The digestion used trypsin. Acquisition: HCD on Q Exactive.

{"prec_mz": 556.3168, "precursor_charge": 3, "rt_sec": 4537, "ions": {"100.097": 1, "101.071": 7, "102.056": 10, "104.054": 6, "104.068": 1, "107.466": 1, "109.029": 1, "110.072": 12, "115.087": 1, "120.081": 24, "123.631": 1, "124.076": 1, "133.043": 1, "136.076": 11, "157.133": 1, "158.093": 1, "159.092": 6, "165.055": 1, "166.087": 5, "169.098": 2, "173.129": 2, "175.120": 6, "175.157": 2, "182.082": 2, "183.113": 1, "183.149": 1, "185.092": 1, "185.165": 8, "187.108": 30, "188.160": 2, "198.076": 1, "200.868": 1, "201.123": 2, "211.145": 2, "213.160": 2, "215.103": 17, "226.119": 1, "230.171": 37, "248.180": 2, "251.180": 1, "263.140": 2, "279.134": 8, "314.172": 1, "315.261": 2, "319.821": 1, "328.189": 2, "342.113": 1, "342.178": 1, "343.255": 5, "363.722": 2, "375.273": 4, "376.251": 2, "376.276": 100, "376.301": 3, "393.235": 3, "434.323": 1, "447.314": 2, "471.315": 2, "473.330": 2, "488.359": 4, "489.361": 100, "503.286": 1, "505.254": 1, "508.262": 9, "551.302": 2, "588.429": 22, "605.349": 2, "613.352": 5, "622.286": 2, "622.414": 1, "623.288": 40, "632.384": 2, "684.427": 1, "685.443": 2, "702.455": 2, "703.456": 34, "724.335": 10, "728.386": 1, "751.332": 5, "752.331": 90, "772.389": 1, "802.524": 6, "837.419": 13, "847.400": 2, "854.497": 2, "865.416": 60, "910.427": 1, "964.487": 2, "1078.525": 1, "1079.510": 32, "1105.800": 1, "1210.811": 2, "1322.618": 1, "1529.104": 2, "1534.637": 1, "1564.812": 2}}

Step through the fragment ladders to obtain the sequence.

The precursor is at m/z 556.3168, its charge is 3+, and its neutral mass is 1665.929 Da.

y series | from C-terminus | start H2O + H+ (19.018):
y1 376.276: +357.258 = K(+229.16)
y2 489.361: +113.085 = L/I
y3 588.429: +99.068 = V
y4 703.456: +115.027 = D
y5 802.524: +99.068 = V
MH+ exceeds the last y ion by 864.41, corresponding to a stretch of undetermined residues

From the N-terminus, the b series, with one proton (1.007) as its origin:
b1 393.235: +392.228 = Y with the terminal +229.16
b2 508.262: +115.027 = D
b3 623.288: +115.026 = D
b4 752.331: +129.043 = E
b5 865.416: +113.085 = L/I
b6 964.487: +99.071 = V
b7 1079.510: +115.023 = D
Interval from the last b ion to the full peptide (MH+ less H2O): 569.42 = a stretch of undetermined residues

The assignment is [TMT6plex]-YDDELVDVLK[TMT6plex], and calculation gives its mass as 1665.923 Da. The steps do not tell L from I, so the letters chosen there are not shown by the ladders.

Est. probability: 0.99
Explained peaks: y1 376.276, y2 489.361, y3 588.429, y4 703.456, y5 802.524, b1 393.235, b2 508.262, b3 623.288, b4 752.331, b5 865.416, b6 964.487, b7 1079.510, y4-H2O 685.443, b5-H2O 847.400, a4 724.335, a5 837.419, internal LV-CO 185.165, internal VD-CO 187.108, internal LV 213.160, internal VD 215.103, internal VDV 314.172, internal LVD 328.189, imm. E 102.056, imm. Y 136.076, whole tag 230.171